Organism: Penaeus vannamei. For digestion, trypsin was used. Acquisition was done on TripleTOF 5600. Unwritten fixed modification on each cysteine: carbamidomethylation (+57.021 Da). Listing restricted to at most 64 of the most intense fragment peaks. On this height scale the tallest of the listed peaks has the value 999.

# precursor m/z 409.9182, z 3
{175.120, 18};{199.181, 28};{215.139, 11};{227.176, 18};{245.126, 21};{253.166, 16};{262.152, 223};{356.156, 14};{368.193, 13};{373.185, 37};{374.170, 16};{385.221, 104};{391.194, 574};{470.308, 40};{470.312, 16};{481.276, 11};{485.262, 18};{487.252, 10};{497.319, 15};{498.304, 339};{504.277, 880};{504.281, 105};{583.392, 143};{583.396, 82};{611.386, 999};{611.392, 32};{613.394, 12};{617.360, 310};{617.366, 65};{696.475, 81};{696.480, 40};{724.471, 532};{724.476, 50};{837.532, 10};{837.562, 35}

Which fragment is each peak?
y1 at 175.12; y2 at 262.15; y3 at 391.19; y4 at 504.28; y5 at 617.36; b3 at 385.22; b4 at 498.30; b5 at 611.39; b6 at 724.47; b7 at 837.56; y2-NH3 at 245.13; y3-H2O at 373.19; y3-NH3 at 374.17; y4-NH3 at 487.25; b2-NH3 at 253.17; b3-NH3 at 368.19; b4-NH3 at 481.28; a4 at 470.31; a5 at 583.39; a6 at 696.48; int LL-CO at 199.18; int LL at 227.18

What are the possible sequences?
1. IRDLLIIESR (99%)

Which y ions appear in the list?
y1, y2, y3, y4 and y5.

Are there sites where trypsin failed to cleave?
The sequence shows 1: after R2.

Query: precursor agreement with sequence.
The calculated m/z equals 409.9188; accordingly, the error equals -1.5 ppm.